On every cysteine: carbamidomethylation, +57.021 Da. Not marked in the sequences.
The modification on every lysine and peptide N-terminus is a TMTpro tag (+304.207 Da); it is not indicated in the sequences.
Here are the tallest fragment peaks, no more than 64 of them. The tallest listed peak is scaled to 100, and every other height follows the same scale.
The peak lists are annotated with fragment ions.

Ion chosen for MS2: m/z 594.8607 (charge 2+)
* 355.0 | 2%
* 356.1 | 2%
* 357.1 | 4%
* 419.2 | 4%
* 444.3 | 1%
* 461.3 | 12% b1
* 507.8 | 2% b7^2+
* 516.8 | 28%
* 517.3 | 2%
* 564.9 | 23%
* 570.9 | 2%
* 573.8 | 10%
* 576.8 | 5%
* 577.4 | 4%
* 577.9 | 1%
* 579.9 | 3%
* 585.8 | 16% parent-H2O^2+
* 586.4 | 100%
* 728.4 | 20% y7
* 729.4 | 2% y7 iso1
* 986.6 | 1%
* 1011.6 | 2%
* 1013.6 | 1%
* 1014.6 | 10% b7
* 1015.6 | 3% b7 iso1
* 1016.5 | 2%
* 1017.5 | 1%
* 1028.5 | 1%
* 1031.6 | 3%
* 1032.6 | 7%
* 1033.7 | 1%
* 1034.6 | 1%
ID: RPGQALSR
Estimated probability: 90%
PTMs: only the fixed ones | Elemental formula: C44[13C]7H90N16[15N]2O14 | Mass error: +0.8 ppm | Matched intensity: 23% | Backbone bonds with an ion: 2 of 7 | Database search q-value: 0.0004 | Neutral mass: 1187.707 Da | Order taken from the database: P2-S7

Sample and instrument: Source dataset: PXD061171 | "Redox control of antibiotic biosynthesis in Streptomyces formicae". Organism: Streptomyces formicae. Protein digestion was performed with trypsin. Instrument and fragmentation method: Orbitrap Eclipse, CID. Expect fragment mass errors of up to 0.5 m/z.